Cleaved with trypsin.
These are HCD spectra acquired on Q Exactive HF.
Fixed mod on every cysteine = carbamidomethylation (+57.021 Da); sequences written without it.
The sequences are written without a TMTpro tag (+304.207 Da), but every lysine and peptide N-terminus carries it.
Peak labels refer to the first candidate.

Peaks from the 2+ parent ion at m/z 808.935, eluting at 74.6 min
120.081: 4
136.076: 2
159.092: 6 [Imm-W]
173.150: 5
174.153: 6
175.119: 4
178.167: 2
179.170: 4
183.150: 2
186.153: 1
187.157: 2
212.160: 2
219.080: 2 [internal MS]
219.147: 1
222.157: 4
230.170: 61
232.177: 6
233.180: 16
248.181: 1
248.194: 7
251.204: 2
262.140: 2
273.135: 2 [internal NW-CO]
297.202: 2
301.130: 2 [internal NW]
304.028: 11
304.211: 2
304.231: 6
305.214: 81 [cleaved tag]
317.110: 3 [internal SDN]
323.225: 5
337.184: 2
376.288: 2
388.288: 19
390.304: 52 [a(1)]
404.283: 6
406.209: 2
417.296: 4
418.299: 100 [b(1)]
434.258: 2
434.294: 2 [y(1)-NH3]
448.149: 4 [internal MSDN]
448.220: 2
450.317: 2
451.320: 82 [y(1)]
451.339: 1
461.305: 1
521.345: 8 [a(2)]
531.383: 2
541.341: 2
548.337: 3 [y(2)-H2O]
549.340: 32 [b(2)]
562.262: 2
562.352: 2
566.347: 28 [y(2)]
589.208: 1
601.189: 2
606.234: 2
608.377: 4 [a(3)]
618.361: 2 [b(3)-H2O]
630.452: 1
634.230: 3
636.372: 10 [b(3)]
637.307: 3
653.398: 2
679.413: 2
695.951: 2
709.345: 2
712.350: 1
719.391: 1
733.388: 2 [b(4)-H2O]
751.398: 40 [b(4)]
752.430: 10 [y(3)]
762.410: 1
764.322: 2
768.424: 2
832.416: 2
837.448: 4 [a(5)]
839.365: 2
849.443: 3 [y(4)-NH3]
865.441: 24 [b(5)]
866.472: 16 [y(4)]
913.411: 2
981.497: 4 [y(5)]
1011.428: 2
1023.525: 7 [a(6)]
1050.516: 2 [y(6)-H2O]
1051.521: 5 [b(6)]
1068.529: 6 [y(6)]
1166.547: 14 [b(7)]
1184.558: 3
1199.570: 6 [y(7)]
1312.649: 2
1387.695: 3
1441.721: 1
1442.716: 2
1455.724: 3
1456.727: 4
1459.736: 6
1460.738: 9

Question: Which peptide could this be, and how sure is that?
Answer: LMSDNWDK
Posterior probability: 0.99